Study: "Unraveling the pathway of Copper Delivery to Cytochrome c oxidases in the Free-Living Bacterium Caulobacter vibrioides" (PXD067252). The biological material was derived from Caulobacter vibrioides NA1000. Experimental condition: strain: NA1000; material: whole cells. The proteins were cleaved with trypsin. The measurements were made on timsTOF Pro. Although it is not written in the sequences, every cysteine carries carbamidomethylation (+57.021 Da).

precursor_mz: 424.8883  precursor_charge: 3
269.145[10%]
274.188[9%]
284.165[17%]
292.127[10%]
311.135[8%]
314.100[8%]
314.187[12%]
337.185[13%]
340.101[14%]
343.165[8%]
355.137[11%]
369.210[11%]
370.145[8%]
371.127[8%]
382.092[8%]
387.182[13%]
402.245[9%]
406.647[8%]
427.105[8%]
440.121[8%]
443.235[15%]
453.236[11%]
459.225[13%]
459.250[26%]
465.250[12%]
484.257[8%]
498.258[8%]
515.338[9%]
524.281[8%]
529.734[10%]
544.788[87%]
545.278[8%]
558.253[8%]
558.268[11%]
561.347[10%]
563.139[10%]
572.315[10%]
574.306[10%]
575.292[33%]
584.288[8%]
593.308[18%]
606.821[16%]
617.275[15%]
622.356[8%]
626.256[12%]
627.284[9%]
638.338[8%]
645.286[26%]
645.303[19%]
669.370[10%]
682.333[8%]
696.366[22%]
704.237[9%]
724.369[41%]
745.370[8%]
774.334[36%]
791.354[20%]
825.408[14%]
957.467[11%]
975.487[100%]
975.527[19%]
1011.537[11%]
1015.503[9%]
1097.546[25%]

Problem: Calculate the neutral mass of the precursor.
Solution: 1271.643 Da. Working: subtract the proton mass 1.00728 from the m/z, then multiply by 3.

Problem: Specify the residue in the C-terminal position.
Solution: That is arginine (R).

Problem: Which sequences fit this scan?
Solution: {"SPLAIESDERR": 0.99}

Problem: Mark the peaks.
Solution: 369.210: b(4) | 387.182: y(6)-H2O²⁺ | 443.235: y(3)-NH3 | 544.788: y(9)²⁺ | 558.268: y(4)-NH3 | 575.292: y(4) | 593.308: y(10)²⁺ | 645.303: y(5)-NH3 | 774.334: y(6)-NH3 | 791.354: y(6) | 957.467: y(8)-H2O | 975.487: y(8)

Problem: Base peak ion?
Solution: That's y(8) at m/z 975.487, in other words the last 8 residues (AIESDERR), charge 1+.

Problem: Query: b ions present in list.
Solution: b4.